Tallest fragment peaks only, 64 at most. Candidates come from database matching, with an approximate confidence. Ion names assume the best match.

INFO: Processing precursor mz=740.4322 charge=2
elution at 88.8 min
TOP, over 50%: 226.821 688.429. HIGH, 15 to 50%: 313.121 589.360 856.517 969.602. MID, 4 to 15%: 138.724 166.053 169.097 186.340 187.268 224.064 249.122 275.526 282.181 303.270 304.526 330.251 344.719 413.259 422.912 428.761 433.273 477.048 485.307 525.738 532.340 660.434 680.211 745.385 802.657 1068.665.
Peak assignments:
- 166.05: y1 +M(+15.99)
- 313.12: y2 +F
- 433.27: b1 +(+304.21)-Q
- 532.34: b2 +V
- 589.36: b3 +G
- 688.43: b4 +V
- 856.52: b6 +PA
- 969.60: b7 +L
- 1068.67: b8 +V
- 249.12: y2-CH4SO
- 660.43: a4
- 169.10: internal PA
- 282.18: internal PAL
Rank 1: (+304.21)-QVGVPALVVFM(+15.99), high, 99%
Modified residues: a TMTpro tag on the N-terminus and oxidation on M11 | Calculated monoisotopic mass: 1478.8492 Da | Source protein: Elongation factor Tu (tuf, Q6MJ00) | Residues: 125-135 | Species: Bdellovibrio bacteriovorus | Precursor neutral mass: 1478.850 Da

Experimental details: Peptides were produced with trypsin as the protease. Recorded on Orbitrap Fusion Lumos.